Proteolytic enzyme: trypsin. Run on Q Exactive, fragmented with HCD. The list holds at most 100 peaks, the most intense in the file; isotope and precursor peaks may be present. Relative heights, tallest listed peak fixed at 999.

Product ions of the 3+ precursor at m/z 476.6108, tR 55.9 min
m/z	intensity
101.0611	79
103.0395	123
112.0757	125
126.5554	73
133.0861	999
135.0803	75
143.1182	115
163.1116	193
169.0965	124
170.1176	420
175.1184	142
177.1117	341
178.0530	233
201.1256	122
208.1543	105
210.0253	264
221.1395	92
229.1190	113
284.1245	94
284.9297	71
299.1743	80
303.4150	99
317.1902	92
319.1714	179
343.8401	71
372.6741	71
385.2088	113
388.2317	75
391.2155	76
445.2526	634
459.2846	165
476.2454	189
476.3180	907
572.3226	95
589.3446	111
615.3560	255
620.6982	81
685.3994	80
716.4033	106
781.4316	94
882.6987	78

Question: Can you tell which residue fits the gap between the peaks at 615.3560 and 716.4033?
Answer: With a residue mass of 101.0477, threonine (T) matches the gap of 101.0473.

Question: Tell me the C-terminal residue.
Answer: Arginine, R.

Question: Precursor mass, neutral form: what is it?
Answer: 1426.811 Da, from (m/z − 1.00728) × 3.

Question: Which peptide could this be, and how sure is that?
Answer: IDVGILTTGLGAAAR
P(correct): 99%
Alternative assignments: none in contention

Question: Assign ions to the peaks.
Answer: y1 = 175.1184, a2 = 201.1256, b2 = 229.1190, y3 = 317.1902, b4 = 385.2088, y4 = 388.2317, y5 = 445.2526, y7 = 615.3560, y8 = 716.4033

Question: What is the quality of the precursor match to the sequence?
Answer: Calc. m/z 476.6121, error -2.7 ppm.

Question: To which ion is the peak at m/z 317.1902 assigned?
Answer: m/z: 317.1902 | Ion: y3 | Description: the last 3 residues (AAR), charge 1+

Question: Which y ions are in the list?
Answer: y1, y3, y4, y5, y7 and y8.